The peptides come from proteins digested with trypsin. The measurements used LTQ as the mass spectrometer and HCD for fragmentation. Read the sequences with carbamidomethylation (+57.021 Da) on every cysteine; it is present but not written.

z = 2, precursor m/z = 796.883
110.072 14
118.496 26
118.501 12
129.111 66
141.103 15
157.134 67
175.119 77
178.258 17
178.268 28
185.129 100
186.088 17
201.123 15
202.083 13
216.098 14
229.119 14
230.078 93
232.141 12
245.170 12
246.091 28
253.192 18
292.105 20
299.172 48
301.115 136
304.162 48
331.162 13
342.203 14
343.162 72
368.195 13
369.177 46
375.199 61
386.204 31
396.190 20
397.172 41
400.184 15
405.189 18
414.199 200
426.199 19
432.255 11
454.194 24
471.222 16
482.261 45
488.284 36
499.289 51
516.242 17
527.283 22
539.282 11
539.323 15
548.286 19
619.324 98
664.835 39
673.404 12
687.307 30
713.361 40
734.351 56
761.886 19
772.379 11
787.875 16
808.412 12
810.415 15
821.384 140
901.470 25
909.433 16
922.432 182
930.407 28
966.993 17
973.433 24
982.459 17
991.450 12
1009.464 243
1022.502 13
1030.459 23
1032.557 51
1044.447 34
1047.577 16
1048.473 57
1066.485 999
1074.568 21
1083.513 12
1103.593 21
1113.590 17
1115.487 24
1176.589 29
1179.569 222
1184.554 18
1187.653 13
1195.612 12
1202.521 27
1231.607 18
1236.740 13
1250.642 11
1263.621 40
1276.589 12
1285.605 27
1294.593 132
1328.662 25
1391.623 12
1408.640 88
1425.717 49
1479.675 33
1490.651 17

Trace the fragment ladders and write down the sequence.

Charge 2+ and m/z 796.883 put the neutral mass of the precursor at 1591.751 Da.

y series, C-terminal end first, starting from the mass of water plus a proton (19.018):
y1 175.119: +156.101 = R
y2 304.162: +129.043 = E
y3 375.199: +71.037 = A
y4 488.284: +113.085 = L/I
y5 619.324: +131.040 = M
y6 734.351: +115.027 = D
y7 821.384: +87.033 = S
y8 922.432: +101.048 = T
y9 1009.464: +87.032 = S
y10 1066.485: +57.021 = G
y11 1179.569: +113.084 = L/I
y12 1294.593: +115.024 = D
y13 1408.640: +114.047 = N
y14 1479.675: +71.035 = A
The whole peptide (MH+) lies 113.08 above the last y ion, matching L/I

Series: b; read from: N-terminus; start: a proton (1.007):
b2 185.129: +184.122 = perhaps A + L/I (order unknown)
b3 299.172: +114.043 = N
b4 414.199: +115.027 = D
b5 527.283: +113.084 = L/I
b 772.379: +245.096 = perhaps M + N (order unknown)

Calculated mass 1591.751 Da; matched peptide IANDLGSTSDMLAER. Caveat: nothing in these steps tells L from I.

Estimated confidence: 99%
Fragment assignments: [(175.119, "y1+ +R"), (304.162, "y2+ +E"), (375.199, "y3+ +A"), (488.284, "y4+ +L"), (619.324, "y5+ +M"), (734.351, "y6+ +D"), (821.384, "y7+ +S"), (922.432, "y8+ +T"), (1009.464, "y9+ +S"), (1066.485, "y10+ +G"), (1179.569, "y11+ +L"), (1294.593, "y12+ +D"), (1408.640, "y13+ +N"), (1479.675, "y14+ +A"), (185.129, "b2+ +IA"), (299.172, "b3+ +N"), (414.199, "b4+ +D"), (527.283, "b5+ +L"), (772.379, "b8+ +GST"), (991.450, "y9-H2O+"), (1048.473, "y10-H2O+"), (1276.589, "y12-H2O+"), (1391.623, "y13-NH3+"), (396.190, "b4-H2O+"), (397.172, "b4-NH3+"), (157.134, "a2+"), (386.204, "a4+"), (499.289, "a5+"), (787.875, "prec-H2O++"), (186.088, "internal-AN"), (201.123, "internal-DL-CO"), (202.083, "internal-ND-CO"), (229.119, "internal-DL"), (230.078, "internal-ND"), (301.115, "internal-AND"), (343.162, "internal-NDL"), (400.184, "internal-NDLG")]
Further peaks fit a co-eluting peptide: MNFSANGWGNPDER/2 at m/z 797.84, with b2+ 246.091, y4+ 516.242, y6+ 687.307, y8+ 930.407, y9+ 1044.447, y10+ 1115.487, y11+ 1202.521